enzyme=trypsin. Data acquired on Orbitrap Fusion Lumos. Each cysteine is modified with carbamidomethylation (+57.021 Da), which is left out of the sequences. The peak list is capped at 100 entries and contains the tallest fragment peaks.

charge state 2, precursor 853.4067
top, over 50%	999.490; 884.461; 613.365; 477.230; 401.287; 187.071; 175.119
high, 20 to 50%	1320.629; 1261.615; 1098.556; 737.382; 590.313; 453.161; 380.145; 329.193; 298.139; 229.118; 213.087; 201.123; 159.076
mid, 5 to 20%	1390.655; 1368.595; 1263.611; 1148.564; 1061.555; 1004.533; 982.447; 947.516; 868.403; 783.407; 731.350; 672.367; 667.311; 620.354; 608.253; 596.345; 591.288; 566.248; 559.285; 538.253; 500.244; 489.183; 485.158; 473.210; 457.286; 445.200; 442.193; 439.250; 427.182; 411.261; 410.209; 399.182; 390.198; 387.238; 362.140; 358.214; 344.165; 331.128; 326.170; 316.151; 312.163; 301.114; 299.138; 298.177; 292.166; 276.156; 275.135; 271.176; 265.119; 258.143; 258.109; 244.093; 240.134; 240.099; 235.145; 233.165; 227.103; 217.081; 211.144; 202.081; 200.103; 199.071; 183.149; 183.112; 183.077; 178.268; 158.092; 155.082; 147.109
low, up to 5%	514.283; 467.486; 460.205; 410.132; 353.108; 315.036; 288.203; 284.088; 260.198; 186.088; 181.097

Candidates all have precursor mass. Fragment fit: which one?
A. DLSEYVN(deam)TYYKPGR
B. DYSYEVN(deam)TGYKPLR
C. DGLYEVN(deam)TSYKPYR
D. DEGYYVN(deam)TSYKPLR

Choose A, DLSEYVN(deam)TYYKPGR. b and y ions matched: 15 for A, 2 for B, 1 for C and 2 for D.

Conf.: 0.99
Peak annotations:
y8: 999.490
y7: 884.461
y1: 175.119
y9: 1098.556
y3: 329.193
a2: 201.123
b3-H2O: 298.139
b2: 229.118
int(SEY): 380.145
y10: 1261.615
y6: 783.407
y5: 620.354
b4-H2O: 427.182
b4: 445.200
y11: 1390.655
y4: 457.286
y8-NH3: 982.447
y3-NH3: 312.163
y8++: 500.244
b3: 316.151
b5: 608.253
y1-NH3: 158.092